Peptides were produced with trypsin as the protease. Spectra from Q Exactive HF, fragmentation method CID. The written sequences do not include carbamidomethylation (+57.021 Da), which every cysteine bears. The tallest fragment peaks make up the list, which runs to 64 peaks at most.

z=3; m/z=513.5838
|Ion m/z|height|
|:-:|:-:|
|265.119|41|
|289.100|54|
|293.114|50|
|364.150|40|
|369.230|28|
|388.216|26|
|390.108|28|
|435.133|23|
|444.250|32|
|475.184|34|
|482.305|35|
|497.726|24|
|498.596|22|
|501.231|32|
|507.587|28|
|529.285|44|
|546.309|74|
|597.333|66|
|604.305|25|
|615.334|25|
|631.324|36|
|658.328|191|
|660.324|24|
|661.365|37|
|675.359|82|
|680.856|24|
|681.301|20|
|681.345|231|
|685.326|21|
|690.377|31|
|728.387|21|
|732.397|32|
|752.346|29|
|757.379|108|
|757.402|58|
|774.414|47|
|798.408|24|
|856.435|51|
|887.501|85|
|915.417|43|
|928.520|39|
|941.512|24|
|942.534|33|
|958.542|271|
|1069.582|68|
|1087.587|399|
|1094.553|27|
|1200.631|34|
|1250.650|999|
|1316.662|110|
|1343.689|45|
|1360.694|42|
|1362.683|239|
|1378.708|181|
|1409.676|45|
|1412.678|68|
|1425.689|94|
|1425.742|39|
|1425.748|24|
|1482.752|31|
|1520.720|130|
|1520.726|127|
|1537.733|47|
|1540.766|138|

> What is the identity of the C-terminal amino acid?
That is arginine (R).

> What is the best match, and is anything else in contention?
1. CQYEALVETNRR: 99%

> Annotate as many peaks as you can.
int YE-CO = 265.12, b2 = 289.10, int YE = 293.11, int YEA = 364.15, b3-NH3 = 435.13, y7++ = 444.25, p-H2O+++ = 507.59, y4-NH3 = 529.29, y4 = 546.31, y5-NH3 = 658.33, y5 = 675.36, y11-H2O++ = 680.86, y11-NH3++ = 681.35, y6-NH3 = 757.40, y6 = 774.41, y7 = 887.50, y8-NH3 = 941.51, y8 = 958.54, y9-H2O = 1069.58, y9 = 1087.59, y10 = 1250.65, y11-H2O = 1360.69, y11 = 1378.71

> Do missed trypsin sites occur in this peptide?
1, located after R11.

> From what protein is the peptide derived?
Keratin, type I cuticular Ha4 (Krt34, Q9D646), residues 230 to 241 (not unique: other genes encoding it, 2).

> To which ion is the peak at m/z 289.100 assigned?
The annotation at m/z 289.100 is b2, which stands for the first 2 residues (CQ), charge 1+.

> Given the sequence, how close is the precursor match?
Calculation gives m/z 513.5842, hence an error of -0.7 ppm.